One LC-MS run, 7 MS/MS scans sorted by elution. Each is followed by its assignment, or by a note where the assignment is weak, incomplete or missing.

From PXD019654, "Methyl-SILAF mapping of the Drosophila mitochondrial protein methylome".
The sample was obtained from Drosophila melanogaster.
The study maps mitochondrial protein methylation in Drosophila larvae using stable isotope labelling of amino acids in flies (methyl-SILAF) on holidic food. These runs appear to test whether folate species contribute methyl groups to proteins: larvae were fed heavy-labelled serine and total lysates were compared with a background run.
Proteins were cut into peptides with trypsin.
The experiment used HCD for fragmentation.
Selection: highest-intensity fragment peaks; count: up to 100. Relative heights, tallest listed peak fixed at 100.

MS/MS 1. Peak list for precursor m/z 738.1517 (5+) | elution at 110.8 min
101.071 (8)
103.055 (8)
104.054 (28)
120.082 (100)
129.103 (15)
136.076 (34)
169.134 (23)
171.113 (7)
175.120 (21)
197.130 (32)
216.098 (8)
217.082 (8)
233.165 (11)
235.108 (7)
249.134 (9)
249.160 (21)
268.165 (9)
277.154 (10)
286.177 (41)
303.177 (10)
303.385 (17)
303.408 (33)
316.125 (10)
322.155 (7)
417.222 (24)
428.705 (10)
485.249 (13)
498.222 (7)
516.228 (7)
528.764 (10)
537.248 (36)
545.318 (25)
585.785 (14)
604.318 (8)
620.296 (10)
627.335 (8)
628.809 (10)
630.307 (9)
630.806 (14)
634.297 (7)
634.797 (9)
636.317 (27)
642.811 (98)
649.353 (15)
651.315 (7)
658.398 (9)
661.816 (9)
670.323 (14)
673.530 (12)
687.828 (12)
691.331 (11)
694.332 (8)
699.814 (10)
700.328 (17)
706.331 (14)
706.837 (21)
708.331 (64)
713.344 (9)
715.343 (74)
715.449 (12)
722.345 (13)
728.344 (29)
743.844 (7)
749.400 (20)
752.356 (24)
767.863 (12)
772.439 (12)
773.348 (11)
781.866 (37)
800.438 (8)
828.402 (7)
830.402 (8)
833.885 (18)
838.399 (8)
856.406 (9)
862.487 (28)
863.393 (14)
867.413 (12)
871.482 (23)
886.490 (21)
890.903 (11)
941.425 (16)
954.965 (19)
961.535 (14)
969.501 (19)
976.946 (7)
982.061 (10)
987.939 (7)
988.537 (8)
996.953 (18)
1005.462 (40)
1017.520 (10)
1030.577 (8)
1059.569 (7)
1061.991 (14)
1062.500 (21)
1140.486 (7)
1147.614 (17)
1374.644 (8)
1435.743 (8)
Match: YRGHLDNISNNMFIGATNYENNEMNNIKNQR at M+2
Confidence: 99%
Matched intensity: 50%
Fragment assignments: immonium Q (101.07), immonium M (104.05), immonium F (120.08), immonium Y (136.08), int IG (171.11), y1 (175.12), int TN (216.10), y2 (303.18), int SNN (316.13), y3 (417.22), b7++ (428.71), b8++ (485.25), b9++ (528.76), y4 (545.32), b10++ (585.79), b5 (627.34), y10++ (630.81), b11-NH3++ (634.30), b11-NH3++ isotope (634.80), b11++ (642.81), y5 (658.40), y11++ (687.83), b12-NH3++ (699.81), b12++ (708.33), y12-NH3++ (743.84), y12++ (752.36), y6 (772.44), b13-NH3++ (773.35), b13++ (781.87), y13++ (833.89), b14++ (838.40), b7 (856.41), y7 (886.49), y14++ (890.90), y15++ (941.43), b8 (969.50), y16++ (976.95), y17-NH3++ (996.95), y17++ (1005.46), y8 (1017.52), y18++ (1061.99), y18++ isotope (1062.50), y11 (1374.64)

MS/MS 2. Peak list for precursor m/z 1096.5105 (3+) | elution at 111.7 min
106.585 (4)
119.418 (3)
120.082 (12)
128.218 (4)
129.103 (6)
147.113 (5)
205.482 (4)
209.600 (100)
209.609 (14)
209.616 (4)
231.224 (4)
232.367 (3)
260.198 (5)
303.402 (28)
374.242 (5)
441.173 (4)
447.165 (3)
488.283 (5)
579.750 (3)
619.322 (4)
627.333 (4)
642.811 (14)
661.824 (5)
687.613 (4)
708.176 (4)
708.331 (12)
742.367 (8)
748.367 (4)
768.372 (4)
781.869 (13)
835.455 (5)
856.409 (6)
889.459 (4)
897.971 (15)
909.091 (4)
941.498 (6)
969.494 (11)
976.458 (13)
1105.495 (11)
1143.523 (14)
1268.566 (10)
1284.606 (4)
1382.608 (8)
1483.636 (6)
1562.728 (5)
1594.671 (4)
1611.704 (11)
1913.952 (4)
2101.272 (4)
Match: YRGHLDNISNNMFIGATNYENNEMNNIK at M+1
Confidence: 99%
Matched intensity: 45%
Fragment assignments: immonium F (120.08), y1-H2O (129.10), y1 (147.11), y2 (260.20), y3 (374.24), int SNNM (447.17), y4 (488.28), y5 (619.32), b5 (627.33), b11++ (642.81), b12++ (708.33), b6 (742.37), y6 (748.37), b13++ (781.87), b7 (856.41), a8 (941.50), b8 (969.49), y8 (976.46), y9 (1105.50), y10 (1268.57), b11 (1284.61), y11 (1382.61), y12 (1483.64), b13 (1562.73), y14-NH3 (1594.67), y14 (1611.70)

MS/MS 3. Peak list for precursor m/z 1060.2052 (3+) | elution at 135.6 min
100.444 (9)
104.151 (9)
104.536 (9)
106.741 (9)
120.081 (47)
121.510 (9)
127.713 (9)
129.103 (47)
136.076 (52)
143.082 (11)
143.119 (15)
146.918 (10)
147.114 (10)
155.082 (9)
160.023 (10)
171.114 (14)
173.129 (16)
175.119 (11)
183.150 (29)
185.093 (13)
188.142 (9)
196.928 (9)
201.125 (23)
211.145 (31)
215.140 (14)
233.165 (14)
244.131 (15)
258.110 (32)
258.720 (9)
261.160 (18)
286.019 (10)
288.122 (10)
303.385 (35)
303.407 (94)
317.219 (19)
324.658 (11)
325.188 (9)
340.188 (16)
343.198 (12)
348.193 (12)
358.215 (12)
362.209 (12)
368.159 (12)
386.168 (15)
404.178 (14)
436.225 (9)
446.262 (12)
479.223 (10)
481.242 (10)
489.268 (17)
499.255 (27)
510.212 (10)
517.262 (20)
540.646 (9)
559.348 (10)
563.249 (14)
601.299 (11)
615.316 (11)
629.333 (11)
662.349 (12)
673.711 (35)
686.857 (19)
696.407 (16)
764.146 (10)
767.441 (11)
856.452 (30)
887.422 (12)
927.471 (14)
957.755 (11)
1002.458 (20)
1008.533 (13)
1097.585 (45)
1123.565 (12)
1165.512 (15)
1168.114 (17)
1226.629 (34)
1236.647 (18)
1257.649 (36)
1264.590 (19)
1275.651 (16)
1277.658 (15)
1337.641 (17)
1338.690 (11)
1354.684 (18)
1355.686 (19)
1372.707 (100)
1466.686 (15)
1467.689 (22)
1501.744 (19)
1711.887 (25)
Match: AADLKEC(+57.02)VDYVTTPLFQEGLC(+57.02)AHLEGLK at M+1
Confidence: 90%
Matched intensity: 39%
Fragment assignments: immonium F (120.08), y1-H2O (129.10), immonium Y (136.08), b2 (143.08), y1 (147.11), b3 (258.11), y3 (317.22), y6-NH3++ (340.19), int PLF (358.22), b7-NH3++ (386.17), y4 (446.26), y5 (559.35), int PLFQE (615.32), y6 (696.41), y7 (767.44), y15++ (856.45), b8 (887.42), y8 (927.47), b9 (1002.46), y10 (1097.59), b10 (1165.51), y11 (1226.63), b11 (1264.59), y12-NH3 (1337.64), y12 (1354.68), y12 isotope (1355.69), b13 (1466.69), b13 isotope (1467.69), y13 (1501.74), y15 (1711.89)

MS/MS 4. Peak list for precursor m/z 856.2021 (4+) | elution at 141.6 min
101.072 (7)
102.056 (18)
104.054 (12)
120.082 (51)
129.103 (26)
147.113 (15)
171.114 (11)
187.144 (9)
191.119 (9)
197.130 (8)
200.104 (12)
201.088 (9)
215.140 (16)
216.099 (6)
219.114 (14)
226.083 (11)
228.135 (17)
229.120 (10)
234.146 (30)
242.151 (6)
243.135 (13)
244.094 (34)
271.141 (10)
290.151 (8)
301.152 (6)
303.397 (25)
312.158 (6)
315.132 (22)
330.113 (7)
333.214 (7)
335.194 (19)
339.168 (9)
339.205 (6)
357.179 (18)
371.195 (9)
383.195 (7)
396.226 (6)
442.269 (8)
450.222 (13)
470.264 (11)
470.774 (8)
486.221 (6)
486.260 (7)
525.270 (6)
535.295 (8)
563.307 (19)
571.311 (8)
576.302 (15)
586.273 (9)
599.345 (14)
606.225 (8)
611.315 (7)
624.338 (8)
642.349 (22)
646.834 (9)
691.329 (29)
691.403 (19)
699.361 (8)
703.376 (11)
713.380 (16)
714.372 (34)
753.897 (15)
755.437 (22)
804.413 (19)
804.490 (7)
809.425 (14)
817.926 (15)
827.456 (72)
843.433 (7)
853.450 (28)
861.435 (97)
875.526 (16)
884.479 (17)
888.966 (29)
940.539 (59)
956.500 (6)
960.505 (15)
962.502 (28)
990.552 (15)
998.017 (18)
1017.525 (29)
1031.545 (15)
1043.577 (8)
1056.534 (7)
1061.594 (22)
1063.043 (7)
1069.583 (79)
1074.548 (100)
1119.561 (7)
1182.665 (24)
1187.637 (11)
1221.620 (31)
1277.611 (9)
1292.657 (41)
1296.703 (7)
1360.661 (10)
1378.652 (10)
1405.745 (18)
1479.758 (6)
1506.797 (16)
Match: KLEDIDLIEINEAFAAQTLAC(+57.02)ADALKLDTSK at M+2
Confidence: 99%
Matched intensity: 66%
Fragment assignments: immonium Q (101.07), immonium E (102.06), immonium F (120.08), y1-H2O (129.10), y1 (147.11), int TL-CO (187.14), int AF-CO (191.12), int TL-H2O (197.13), int AQ (200.10), int EA (201.09), int TL (215.14), int NE-CO (216.10), int AF (219.11), int NE-H2O (226.08), int IN (228.14), int DI (229.12), y2 (234.15), int LE (243.14), int NE (244.09), int AAQ (271.14), int AFA (290.15), int AQT (301.15), int NEA (315.13), y3 (335.19), int EIN-H2O (339.17), int EIN (357.18), int ADAL (371.20), y4 (450.22), int IEIN (470.26), b8++ (470.77), int EINE (486.22), b4 (486.26), b9++ (535.30), y5 (563.31), b5 (599.35), y11++ (611.32), y12++ (646.83), y6 (691.40), y13++ (703.38), b12++ (713.38), b6 (714.37), y14++ (753.90), y7 (804.49), y15++ (817.93), b7 (827.46), y16++ (853.45), y8 (875.53), y17++ (888.97), b8 (940.54), y18++ (962.50), y9 (990.55), y19++ (998.02), y10-H2O (1043.58), y10 (1061.59), b9 (1069.58), y21++ (1119.56), b10 (1182.67), y11 (1221.62), y12 (1292.66), b11 (1296.70), y13 (1405.75), b13-NH3 (1479.76), y14 (1506.80)

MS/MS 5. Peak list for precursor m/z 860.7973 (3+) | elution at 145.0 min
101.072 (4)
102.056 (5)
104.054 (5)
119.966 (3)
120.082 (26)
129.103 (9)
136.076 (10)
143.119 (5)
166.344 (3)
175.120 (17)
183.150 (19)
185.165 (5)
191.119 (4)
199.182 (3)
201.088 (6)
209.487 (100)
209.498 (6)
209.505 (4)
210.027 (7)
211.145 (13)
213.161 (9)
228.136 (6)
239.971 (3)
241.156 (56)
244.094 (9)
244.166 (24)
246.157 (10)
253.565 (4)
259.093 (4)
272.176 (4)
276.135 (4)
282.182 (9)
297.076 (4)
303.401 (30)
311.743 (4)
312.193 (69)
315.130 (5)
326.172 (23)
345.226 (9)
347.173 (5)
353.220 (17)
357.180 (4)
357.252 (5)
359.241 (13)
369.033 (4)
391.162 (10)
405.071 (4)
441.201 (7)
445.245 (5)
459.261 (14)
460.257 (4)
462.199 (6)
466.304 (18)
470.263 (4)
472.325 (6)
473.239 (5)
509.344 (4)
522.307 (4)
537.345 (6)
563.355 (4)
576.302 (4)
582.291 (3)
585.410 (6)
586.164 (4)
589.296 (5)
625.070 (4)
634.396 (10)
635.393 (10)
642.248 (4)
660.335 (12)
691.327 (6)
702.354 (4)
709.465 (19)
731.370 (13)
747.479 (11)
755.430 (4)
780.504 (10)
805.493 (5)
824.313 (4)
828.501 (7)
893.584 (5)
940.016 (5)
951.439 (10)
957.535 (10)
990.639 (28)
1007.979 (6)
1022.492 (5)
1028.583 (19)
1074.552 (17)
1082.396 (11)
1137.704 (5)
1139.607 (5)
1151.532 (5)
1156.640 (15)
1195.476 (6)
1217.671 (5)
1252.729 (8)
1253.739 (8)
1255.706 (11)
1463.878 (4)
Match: (+27.99)-IVAFQDAETDPIDFPIAPALAIPK
Confidence: 90%
Matched intensity: 41%
Fragment assignments: immonium Q (101.07), immonium E (102.06), immonium F (120.08), y1-H2O (129.10), a2 (213.16), b2 (241.16), y2 (244.17), int PIA (282.18), b3 (312.19), int QDA (315.13), int DPI (326.17), int AFQ (347.17), int IAPA (353.22), y3 (357.25), int FQD (391.16), int DPID (441.20), b4 (459.26), int AFQD (462.20), int PALAI (466.30), int PIDF (473.24), int PIAPAL (563.36), b6 (702.35), y7 (709.47), y8 (780.50), y9 (893.58), y18++ (940.02), y10 (990.64), y11 (1137.70), y12 (1252.73), y12 isotope (1253.74)

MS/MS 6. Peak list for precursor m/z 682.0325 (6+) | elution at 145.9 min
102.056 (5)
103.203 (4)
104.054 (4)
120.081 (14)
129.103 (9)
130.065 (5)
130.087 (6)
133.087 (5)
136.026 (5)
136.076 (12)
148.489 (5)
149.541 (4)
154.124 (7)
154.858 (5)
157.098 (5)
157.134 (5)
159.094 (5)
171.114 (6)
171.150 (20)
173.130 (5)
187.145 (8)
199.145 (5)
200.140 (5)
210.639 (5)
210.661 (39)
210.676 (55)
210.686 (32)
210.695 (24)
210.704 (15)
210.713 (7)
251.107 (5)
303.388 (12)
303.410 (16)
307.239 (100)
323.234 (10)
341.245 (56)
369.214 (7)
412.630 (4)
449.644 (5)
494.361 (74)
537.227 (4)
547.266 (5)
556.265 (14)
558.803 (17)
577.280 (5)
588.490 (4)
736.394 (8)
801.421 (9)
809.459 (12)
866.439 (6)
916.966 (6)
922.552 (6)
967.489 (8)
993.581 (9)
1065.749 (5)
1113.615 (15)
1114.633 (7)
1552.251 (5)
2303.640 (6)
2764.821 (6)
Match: EAVTDKVLTGVPTLEDLGVTLTTMEQQVPWELRPYR at M+2
Confidence: 60%
Other contenders: something unlisted (confidence 40%)
Fragment assignments: a1 (102.06), immonium M (104.05), immonium Y (136.08), immonium W (159.09), y8++ (558.80), y11++ (736.39), y13++ (866.44), y14++ (916.97), y15++ (967.49), b11 (1113.62)

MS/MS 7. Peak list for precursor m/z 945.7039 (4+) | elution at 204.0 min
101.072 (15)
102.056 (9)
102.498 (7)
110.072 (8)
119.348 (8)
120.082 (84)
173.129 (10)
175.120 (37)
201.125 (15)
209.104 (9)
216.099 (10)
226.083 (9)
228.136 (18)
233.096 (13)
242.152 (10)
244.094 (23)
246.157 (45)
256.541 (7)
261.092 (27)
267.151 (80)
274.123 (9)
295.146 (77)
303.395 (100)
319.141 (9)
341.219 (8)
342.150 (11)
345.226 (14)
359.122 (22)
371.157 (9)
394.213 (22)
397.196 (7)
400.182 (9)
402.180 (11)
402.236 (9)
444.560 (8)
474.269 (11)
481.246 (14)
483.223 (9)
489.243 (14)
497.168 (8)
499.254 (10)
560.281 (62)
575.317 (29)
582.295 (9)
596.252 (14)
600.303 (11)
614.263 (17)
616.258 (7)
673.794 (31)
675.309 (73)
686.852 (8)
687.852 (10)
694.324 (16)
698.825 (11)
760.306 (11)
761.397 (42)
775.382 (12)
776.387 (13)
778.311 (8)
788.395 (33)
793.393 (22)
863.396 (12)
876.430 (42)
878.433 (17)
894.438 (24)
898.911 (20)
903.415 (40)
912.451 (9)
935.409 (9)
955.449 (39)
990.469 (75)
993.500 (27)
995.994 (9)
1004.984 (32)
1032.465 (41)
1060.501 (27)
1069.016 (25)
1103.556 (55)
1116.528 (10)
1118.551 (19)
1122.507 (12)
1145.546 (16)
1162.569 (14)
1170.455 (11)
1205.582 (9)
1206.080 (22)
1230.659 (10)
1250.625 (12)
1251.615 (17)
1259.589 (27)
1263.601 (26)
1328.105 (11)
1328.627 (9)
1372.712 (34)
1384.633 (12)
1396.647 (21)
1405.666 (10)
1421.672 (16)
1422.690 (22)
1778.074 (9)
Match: FFVSSGSVTVNEDSSVQVLAEEAHNIEDIDANEAR at M+1
Confidence: 98%
Matched intensity: 55%
Fragment assignments: immonium Q (101.07), immonium E (102.06), immonium H (110.07), immonium F (120.08), int VT-CO (173.13), y1 (175.12), int VT (201.13), int AH (209.10), int NE-CO (216.10), int NE-H2O (226.08), int VQ (228.14), int NE (244.09), y2 (246.16), a2 (267.15), b2 (295.15), int QVL (341.22), int NED (359.12), b3 (394.21), b4 (481.25), y4 (489.24), y5 (560.28), y6 (675.31), b7-H2O (694.32), y12++ (698.83), y7 (788.40), b8-H2O (793.39), y15++ (863.40), b9-H2O (894.44), y16++ (898.91), y8 (903.42), b9 (912.45), y17++ (955.45), b10-H2O (993.50), y18++ (1004.98), y9 (1032.47), y19-NH3++ (1060.50), y19++ (1069.02), y20++ (1118.55), y10 (1145.55), y22++ (1205.58), y22++ isotope (1206.08), y11 (1259.59), y25++ (1384.63), y12 (1396.65)